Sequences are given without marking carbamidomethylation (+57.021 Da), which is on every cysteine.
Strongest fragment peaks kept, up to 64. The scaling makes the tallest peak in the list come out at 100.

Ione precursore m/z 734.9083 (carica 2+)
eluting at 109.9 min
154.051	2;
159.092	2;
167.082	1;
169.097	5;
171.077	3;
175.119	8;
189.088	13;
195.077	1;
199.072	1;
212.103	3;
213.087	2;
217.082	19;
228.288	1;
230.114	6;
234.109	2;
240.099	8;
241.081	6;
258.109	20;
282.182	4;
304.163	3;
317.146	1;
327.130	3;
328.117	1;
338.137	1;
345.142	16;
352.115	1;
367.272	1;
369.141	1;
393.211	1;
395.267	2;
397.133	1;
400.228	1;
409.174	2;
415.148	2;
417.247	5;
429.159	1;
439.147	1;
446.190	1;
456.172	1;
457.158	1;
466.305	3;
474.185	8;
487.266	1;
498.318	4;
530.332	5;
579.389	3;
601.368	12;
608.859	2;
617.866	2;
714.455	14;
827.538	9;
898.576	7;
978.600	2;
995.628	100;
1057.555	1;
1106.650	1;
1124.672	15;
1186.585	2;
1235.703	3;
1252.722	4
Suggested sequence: SEQEPALLALIER
Certainty: 99%
Also possible: none close
Modifications: none | Chemical formula: C64H109N17O22 | Monoisotopic mass: 1467.7933 Da | Precursor mass error: +5.9 ppm | Share of listed intensity explained: 87% | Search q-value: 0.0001 | Species: Bombyx mori | Observed mass: 1467.802 Da
Peak labels:
169.097 int. PA
175.119 y(1)
189.088 a(2)
199.072 b(2)-H2O
217.082 b(2)
230.114 int. EQ-CO
240.099 int. EQ-H2O
258.109 int. EQ
282.182 int. PAL
304.163 y(2)
317.146 a(3)
327.130 b(3)-H2O
328.117 b(3)-NH3
345.142 b(3)
395.267 int. PALL
417.247 y(3)
446.190 a(4)
456.172 b(4)-H2O
457.158 b(4)-NH3
466.305 int. PALLA
474.185 b(4)
498.318 y(9)++
530.332 y(4)
579.389 int. PALLAL
601.368 y(5)
617.866 y(11)-H2O++
714.455 y(6)
827.538 y(7)
898.576 y(8)
978.600 y(9)-NH3
995.628 y(9)
1124.672 y(10)
1235.703 y(11)-NH3
1252.722 y(11)

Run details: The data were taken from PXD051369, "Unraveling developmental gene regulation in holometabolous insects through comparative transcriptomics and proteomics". The analysed material came from Bombyx mori. Experimental condition: material: whole animal; time: pupa, day 3 post-pupation; stage: pupa. Proteins were subjected to digestion with trypsin. For these measurements the instrument was Orbitrap Exploris 480 and fragmentation was done by HCD.